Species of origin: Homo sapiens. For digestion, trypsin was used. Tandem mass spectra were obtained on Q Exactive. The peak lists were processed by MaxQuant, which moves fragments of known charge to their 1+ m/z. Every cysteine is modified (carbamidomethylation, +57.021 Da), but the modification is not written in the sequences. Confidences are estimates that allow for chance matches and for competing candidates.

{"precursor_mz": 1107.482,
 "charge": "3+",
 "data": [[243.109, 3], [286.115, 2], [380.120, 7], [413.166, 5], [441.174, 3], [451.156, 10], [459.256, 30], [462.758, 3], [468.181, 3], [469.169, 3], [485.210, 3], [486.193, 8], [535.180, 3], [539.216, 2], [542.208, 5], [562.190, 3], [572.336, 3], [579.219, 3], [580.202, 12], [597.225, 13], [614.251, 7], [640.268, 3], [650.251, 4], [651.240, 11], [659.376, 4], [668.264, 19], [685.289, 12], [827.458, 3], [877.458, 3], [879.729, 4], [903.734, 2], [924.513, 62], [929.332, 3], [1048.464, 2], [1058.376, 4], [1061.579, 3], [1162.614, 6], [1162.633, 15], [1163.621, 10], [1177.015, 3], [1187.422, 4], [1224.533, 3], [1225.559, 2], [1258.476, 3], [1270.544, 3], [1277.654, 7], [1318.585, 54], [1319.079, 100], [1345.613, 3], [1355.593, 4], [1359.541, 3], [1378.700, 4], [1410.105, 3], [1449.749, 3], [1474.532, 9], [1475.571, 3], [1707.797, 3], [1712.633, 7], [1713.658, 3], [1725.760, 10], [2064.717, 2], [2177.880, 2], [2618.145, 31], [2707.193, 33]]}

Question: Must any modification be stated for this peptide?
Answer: Yes, this peptide has deamidation on N20.

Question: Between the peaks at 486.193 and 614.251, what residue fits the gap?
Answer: gap=128.058; residue=glutamine (Q); residue mass=128.059

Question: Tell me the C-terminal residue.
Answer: It is lysine (K).

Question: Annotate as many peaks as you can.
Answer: 243.109 [int(NQ)] | 286.115 [int(GNN)] | 413.166 [int(PGEE)] | 459.256 [y4] | 462.758 [y9++] | 468.181 [b5-H2O] | 469.169 [b5-NH3] | 486.193 [b5] | 542.208 [int(PGEEE)] | 572.336 [y5] | 597.225 [b6-NH3] | 614.251 [b6] | 659.376 [y6] | 668.264 [b7-NH3] | 685.289 [b7] | 827.458 [y8] | 924.513 [y9] | 1061.579 [y10] | 1162.614 [y11] | 1177.015 [y21++] | 1277.654 [y12] | 1318.585 [y24++] | 1319.079 [y24++ iso1] | 1378.700 [y13] | 1449.749 [y14] | 1707.797 [y16] | 2618.145 [y24-H2O] | 2707.193 [y25]

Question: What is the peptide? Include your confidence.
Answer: AEGNNQAPGEEEEEEEEATN[+0.9840]THPPASLPSQK
Confidence: near certain

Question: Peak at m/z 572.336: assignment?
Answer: It is y5 at m/z 572.336: the last 5 residues (LPSQK), charge 1+.